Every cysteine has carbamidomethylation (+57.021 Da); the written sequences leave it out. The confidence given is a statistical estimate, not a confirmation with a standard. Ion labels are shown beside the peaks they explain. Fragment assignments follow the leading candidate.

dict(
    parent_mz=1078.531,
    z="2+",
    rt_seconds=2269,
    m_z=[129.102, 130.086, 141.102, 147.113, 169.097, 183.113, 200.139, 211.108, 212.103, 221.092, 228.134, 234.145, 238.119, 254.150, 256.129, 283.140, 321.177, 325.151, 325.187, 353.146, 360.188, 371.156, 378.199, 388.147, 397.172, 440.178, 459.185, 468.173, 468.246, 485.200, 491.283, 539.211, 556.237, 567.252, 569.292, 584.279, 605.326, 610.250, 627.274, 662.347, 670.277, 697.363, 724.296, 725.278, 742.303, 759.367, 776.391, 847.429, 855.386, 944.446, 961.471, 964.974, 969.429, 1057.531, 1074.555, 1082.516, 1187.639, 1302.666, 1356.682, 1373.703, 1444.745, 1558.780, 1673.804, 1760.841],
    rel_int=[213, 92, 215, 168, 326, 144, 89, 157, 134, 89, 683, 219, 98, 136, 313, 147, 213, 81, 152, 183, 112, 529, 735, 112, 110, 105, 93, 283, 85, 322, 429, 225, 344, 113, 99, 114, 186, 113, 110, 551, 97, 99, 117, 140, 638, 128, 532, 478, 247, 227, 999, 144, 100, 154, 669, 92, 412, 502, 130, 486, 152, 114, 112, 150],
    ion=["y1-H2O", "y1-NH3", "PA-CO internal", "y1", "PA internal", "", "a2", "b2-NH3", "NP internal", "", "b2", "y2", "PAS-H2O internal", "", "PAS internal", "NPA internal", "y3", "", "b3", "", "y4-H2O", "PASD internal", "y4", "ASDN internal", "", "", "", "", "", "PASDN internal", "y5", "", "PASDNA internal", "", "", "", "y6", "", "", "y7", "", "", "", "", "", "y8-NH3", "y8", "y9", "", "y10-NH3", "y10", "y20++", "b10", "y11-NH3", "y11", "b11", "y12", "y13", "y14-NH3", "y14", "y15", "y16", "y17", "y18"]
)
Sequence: INPASDNAADIINANGNIGSSK (prob. 0.99)
Mods: none
Chemical formula: C88H146N28O35
Calculated mass: 2155.0505 Da
Intensity explained: 78%
Bond coverage: 20 of 21
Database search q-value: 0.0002
Precursor neutral mass: 2155.047 Da
Peptide ends: one end was not made by the enzyme
Order not fixed by the main ion series: I1-N2

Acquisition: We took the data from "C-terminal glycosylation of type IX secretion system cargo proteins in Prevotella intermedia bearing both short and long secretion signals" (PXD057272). The sample originates from Prevotella intermedia ATCC 25611 = DSM 20706. Conditions of this sample: strain: ATCC 25611; medium: brain-heart infusion and tryptic soy broth with hemin, vitamin K and cysteine; time: 24 h growth. Enzyme: trypsin. Spectra were acquired on Orbitrap Fusion Lumos.